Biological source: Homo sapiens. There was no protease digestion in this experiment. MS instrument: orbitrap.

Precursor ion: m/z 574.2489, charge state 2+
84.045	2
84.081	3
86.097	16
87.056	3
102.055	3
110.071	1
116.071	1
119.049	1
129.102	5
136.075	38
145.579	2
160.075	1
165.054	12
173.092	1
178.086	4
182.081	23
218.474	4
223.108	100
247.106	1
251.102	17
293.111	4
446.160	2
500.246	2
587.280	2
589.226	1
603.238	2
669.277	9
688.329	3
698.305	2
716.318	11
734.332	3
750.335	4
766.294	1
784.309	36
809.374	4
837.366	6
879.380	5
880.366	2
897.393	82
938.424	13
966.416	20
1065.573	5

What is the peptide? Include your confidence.
SYIDRDSEY - firm, 99%

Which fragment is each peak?
84.045 E-H2O immonium
86.097 L/I immonium
102.055 E immonium
136.075 Y immonium
182.081 y1
223.108 a2
251.102 b2
293.111 y2-H2O
500.246 IDRD internal
669.277 y5
750.335 b6
766.294 y6-H2O
784.309 y6
809.374 a7
837.366 b7
879.380 y7-H2O
880.366 y7-NH3
897.393 y7
938.424 a8
966.416 b8

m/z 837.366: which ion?
The ion b7 gives the peak at m/z 837.366; it corresponds to the first 7 residues (SYIDRDS), charge 1+.